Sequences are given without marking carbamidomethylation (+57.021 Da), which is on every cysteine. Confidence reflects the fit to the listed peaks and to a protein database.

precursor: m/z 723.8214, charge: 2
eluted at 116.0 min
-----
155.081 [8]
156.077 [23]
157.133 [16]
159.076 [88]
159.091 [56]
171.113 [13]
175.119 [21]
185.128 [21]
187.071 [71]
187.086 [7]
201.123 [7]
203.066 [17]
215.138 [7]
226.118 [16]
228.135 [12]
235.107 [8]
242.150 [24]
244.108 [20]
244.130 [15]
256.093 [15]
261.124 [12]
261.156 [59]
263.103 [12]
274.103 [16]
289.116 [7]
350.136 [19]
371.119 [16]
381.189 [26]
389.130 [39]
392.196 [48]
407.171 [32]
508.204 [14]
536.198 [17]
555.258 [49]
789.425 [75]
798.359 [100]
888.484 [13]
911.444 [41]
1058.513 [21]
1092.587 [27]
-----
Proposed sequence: DASDFIGWYMNK [very high, 99%]
Calculated monoisotopic mass: 1445.6286 Da
Precursor error: -0.2 ppm
Explained intensity: 71%
Backbone bonds with an ion: 8 of 11
From protein: Lipoprotein, putative (SPO3414, Q5LMZ8)
Residues: 122-133
Precursor neutral mass: 1445.628 Da
Order not fixed by the main ion series: D1-A2, G7-W8, N11-K12
Fragment ions:
* 798.359 = y6
* 159.076 = a2
* 187.071 = b2
* 261.156 = y2
* 159.091 = W immonium
* 555.258 = y4
* 392.196 = y3
* 911.444 = y7
* 389.130 = b4
* 407.171 = internal-GWY
* 1058.513 = y8
* 244.108 = internal-GW
* 350.136 = internal-SDF
* 536.198 = b5
* 203.066 = internal-SD
* 274.103 = b3
* 371.119 = b4-18
* 256.093 = b3-18
* 244.130 = y2-17
* 508.204 = a5
* 171.113 = internal-IG
* 263.103 = internal-DF
* 235.107 = internal-DF-28

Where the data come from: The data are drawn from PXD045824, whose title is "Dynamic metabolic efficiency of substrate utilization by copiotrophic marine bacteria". The study's record names Alteromonas macleodii and Ruegeria pomeroyi DSS-3. Conditions of this sample: strain: DSS-3; material: cells; medium: acetate. The digest was prepared with trypsin. The peptides were measured on Orbitrap Fusion.